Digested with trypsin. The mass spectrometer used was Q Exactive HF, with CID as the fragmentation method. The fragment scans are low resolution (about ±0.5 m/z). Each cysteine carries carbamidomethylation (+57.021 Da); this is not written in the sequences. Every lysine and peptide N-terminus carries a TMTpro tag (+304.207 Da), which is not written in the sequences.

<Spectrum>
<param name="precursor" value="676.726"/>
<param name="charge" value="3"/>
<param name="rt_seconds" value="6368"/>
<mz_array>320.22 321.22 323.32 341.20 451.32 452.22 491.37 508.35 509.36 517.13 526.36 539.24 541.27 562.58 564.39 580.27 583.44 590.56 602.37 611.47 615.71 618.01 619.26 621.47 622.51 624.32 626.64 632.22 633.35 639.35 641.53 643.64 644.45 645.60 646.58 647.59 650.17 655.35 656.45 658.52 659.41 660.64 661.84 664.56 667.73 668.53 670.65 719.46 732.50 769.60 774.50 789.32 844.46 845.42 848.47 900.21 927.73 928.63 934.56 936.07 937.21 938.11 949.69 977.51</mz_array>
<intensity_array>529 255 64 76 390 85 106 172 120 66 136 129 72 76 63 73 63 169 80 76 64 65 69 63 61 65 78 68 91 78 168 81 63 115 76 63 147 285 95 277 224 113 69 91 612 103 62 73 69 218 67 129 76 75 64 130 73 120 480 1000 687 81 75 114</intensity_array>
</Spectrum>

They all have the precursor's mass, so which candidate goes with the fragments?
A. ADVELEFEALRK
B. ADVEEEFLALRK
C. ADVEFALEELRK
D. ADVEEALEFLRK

The answer is B. In terms of matched b and y ions, the counts are 7 for A, 10 for B, 8 for C and 8 for D.

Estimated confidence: 0.98
Matched peaks: y1 at 451.32, y1 iso1 at 452.22, b2 at 491.37, y6 2+ at 526.36, b3 or y2-NH3 at 590.56, b4 at 719.46, y10 2+ at 769.60, b5 at 848.47, b6 at 977.51